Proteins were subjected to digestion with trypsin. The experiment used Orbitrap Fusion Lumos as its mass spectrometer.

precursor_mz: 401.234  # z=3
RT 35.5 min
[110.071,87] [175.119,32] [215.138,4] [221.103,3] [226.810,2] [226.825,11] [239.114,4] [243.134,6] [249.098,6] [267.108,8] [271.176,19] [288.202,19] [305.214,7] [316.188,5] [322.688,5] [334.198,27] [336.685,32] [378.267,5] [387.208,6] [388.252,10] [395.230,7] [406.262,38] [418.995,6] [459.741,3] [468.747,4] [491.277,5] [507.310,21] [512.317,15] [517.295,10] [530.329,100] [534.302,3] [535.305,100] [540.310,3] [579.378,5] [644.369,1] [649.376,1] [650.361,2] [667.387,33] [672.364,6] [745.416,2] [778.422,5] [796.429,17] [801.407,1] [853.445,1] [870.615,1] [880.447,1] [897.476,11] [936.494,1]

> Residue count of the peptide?
7 amino acid residues.

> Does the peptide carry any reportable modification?
Yes, list a TMTpro tag on the N-terminus.

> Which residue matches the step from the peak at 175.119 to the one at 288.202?
It works out to 113.083, which fits leucine or isoleucine (L/I) (residue mass 113.084).

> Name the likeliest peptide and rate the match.
[+304.2071]-TEHEILR
How sure: confident

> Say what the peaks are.
immonium H at 110.071, y1 at 175.119, int EI-CO at 215.138, int EH-CO at 239.114, int EI at 243.134, int EH-H2O at 249.098, int EH at 267.108, y2-NH3 at 271.176, y2 at 288.202, tag ion at 305.214, y5²⁺ at 334.198, b3²⁺ at 336.685, a1 at 378.267, prec-H2O³⁺ at 395.230, b1 at 406.262, a2 at 507.310, y4-H2O at 512.317, b2-H2O at 517.295, y4 at 530.329, b2 at 535.305, a3 at 644.369, y5-H2O at 649.376, y5-NH3 at 650.361, y5 at 667.387, b3 at 672.364, y6-H2O at 778.422, y6 at 796.429, b4 at 801.407